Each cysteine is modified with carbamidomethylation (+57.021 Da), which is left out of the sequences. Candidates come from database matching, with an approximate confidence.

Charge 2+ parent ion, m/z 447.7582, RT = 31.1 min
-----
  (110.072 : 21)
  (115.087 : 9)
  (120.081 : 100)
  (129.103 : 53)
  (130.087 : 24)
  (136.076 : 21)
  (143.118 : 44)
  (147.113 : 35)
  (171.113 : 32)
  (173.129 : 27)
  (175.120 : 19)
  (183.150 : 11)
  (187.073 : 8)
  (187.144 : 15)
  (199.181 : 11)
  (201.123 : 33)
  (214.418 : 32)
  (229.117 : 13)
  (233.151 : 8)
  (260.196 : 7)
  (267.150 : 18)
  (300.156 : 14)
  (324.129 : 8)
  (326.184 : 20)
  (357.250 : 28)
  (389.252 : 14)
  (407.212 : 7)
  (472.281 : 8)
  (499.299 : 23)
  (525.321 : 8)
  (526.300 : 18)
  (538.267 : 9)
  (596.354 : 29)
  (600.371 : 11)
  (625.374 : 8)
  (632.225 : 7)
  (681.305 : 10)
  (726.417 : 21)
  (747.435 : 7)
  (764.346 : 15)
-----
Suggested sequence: FFKDPLK
Assignment confidence: 0.99
Mods: none | Monoisotopic mass: 893.5011 Da | Mass error: +0.8 ppm | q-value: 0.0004 | Order not fixed by the main ion series: none
Peak annotations: imm(F) at 120.081, y1-H2O at 129.103, y1-NH3 at 130.087, y1 at 147.113, y2 at 260.196, a2 at 267.150, y3 at 357.250, y4 at 472.281, b4 at 538.267, y5 at 600.371, y6 at 747.435

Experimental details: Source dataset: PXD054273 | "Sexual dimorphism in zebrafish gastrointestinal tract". The sample under study is from Danio rerio. Sample conditions: material: gastrointestinal tract. The digesting enzyme was trypsin. The measurements used Q Exactive HF as the mass spectrometer and HCD for fragmentation.